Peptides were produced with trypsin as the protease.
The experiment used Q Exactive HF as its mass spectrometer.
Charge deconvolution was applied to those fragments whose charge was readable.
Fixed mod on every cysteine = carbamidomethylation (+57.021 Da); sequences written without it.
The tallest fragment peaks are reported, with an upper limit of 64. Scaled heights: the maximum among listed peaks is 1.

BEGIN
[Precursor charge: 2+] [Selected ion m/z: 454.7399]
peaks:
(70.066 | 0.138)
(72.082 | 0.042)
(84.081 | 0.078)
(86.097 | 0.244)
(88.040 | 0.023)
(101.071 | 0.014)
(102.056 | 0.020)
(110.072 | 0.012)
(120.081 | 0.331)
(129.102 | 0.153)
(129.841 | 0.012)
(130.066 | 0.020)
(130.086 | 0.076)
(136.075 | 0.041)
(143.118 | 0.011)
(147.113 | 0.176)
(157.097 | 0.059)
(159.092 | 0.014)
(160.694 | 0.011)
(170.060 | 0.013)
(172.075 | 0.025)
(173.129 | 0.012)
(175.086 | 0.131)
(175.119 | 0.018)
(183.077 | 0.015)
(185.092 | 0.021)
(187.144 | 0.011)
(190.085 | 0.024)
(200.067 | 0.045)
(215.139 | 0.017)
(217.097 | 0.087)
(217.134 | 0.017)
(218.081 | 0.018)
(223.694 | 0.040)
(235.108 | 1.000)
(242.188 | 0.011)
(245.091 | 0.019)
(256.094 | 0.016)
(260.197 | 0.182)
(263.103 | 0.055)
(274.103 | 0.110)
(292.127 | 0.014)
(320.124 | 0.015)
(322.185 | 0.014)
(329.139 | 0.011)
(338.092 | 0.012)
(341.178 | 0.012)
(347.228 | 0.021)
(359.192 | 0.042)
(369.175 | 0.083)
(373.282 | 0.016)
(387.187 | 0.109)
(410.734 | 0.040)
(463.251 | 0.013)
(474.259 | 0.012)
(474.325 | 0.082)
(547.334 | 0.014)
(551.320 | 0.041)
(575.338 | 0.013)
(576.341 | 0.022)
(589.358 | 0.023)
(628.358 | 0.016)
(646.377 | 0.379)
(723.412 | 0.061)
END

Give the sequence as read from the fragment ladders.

The precursor ion (m/z 454.7399, charge 2+) has a neutral mass of 907.465 Da.

The y-ion series, read from the C-terminus, with a start of 19.018 (water plus a proton):
y1 147.113: +128.095 = K
y2 260.197: +113.084 = L/I
y3 373.282: +113.085 = L/I
y4 474.325: +101.043 = T
y5 589.358: +115.033 = D
y6 646.377: +57.019 = G
From the last y ion to the whole peptide (MH+): 262.10 = maybe D + F, or M + M; order not shown

Stepping through the b ions from the N-terminus, beginning from a proton (1.007):
b2 263.103: +262.096 = maybe D + F, or M + M; order not shown
b3 320.124: +57.021 = G

Sequence with mass gaps: [262.096]GDTLLK. Read L as L or I.

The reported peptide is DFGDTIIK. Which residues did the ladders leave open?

DF accounts for the 262.096 gap (calc. 262.095).
Peptide mass: 907.465 Da (calculated).

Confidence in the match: very strong, 99%
Peak labels:
147.113: y(1)
260.197: y(2)
373.282: y(3)
474.325: y(4)
589.358: y(5)
646.377: y(6)
263.103: b(2)
320.124: b(3)
129.102: y(1)-H2O
130.086: y(1)-NH3
242.188: y(2)-H2O
245.091: b(2)-H2O
88.040: a(1)
235.108: a(2)
292.127: a(3)
187.144: TI-CO internal
215.139: TI internal
256.094: GDT-H2O internal
274.103: GDT internal
387.187: GDTI internal
84.081: imm K-NH3
86.097: imm L/I
120.081: imm F